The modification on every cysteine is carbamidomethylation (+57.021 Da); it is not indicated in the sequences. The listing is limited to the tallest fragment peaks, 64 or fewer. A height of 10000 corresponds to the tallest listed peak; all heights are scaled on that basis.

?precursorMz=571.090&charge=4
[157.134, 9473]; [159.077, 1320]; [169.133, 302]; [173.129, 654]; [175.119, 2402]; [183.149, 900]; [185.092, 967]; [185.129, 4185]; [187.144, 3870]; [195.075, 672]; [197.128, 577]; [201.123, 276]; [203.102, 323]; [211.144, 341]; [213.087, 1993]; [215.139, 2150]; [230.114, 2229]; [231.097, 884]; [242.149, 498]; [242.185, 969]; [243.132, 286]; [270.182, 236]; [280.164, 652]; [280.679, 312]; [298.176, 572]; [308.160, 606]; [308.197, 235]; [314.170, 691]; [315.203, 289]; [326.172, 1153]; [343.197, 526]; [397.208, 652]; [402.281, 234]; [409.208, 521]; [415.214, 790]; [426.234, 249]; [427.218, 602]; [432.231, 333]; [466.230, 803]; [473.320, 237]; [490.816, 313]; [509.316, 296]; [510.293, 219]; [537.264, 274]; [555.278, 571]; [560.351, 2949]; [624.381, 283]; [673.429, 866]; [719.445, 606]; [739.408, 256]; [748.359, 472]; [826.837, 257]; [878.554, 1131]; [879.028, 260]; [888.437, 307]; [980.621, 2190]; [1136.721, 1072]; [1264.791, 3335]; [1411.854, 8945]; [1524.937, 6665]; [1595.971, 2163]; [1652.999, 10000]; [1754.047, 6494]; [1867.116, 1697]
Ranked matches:
* ALETLTGALFQRPPLISAVKR (firm)
Modifications: none
Chemical formula: C104H177N29O28
Calculated mass: 2280.3318 Da
Matched intensity: 86%
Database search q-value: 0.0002
Observed mass: 2280.331 Da
Order not fixed by the main ion series: A1-L2, P13-L15, V19-K20
Assignments: 157.134 a2, 159.077 int TG, 173.129 int IS-CO, 175.119 y1, 183.149 int PL-CO, 185.129 b2, 187.144 int TL-CO, 197.128 int TL-H2O, 201.123 int IS, 203.102 int ET-CO, 211.144 int PL, 213.087 int ET-H2O, 215.139 int TL, 230.114 int TGA, 231.097 int ET, 242.149 int GAL, 243.132 int LE, 280.679 y5++, 308.197 int PPL, 314.170 b3, 343.197 int LTGA, 397.208 b4-H2O, 402.281 y3, 415.214 b4, 473.320 y4, 490.816 y9++, 510.293 b5-H2O, 560.351 y5, 624.381 y11-NH3++, 673.429 y6, 739.408 b8-H2O, 980.621 y9, 1136.721 y10, 1264.791 y11, 1411.854 y12, 1524.937 y13, 1595.971 y14, 1652.999 y15, 1754.047 y16, 1867.116 y17

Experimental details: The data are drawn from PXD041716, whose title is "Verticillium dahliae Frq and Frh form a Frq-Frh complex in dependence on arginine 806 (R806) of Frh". Organism: Verticillium dahliae JR2. Mycelia grown 2 days in simulated xylem medium in light; GFP-trap pull-down; chloroform-methanol extraction; trypsin digestion with RapiGest; StageTip cleanup; LC-MS/MS on Q Exactive HF (HCD); MaxQuant/Perseus label-free analysis. Conditions of this sample: strain: JR2; material: mycelium; medium: simulated xylem medium; time: 2 days; extract: GFP pull-down eluate. Protease used: trypsin. Recorded on Q Exactive HF. Fragment peaks have been charge-reduced to 1+ wherever their charge could be determined.